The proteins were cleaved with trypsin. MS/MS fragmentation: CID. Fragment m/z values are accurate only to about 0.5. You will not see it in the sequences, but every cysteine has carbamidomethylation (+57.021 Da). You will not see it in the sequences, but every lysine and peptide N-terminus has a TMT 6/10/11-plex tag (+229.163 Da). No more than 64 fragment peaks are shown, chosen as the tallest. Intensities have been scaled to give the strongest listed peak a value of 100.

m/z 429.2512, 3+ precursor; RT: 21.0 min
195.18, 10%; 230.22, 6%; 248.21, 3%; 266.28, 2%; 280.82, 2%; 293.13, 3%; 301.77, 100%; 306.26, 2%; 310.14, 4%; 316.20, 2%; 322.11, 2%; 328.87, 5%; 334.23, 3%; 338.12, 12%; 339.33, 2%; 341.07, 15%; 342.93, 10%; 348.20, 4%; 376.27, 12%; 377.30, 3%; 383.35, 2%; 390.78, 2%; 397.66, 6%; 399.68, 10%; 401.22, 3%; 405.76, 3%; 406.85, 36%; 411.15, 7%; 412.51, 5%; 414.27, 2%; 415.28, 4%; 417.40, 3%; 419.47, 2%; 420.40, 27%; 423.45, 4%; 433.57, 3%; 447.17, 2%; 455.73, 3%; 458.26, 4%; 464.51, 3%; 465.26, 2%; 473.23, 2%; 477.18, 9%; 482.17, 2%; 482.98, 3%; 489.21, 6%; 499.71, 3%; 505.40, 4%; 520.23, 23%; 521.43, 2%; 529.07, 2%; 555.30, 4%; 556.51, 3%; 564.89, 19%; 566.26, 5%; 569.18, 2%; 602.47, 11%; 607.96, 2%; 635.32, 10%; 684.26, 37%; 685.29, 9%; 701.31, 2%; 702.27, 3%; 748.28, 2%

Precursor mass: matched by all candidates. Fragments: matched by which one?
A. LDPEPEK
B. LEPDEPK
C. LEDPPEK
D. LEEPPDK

Candidate A, LDPEPEK.

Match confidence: 95%
Interpreted peaks:
m/z 301.77: y3 2+
m/z 342.93: b4 2+
m/z 376.27: y1
m/z 377.30: y1 isotope
m/z 458.26: b2
m/z 505.40: y2
m/z 555.30: b3
m/z 602.47: y3
m/z 684.26: b4
m/z 685.29: b4 isotope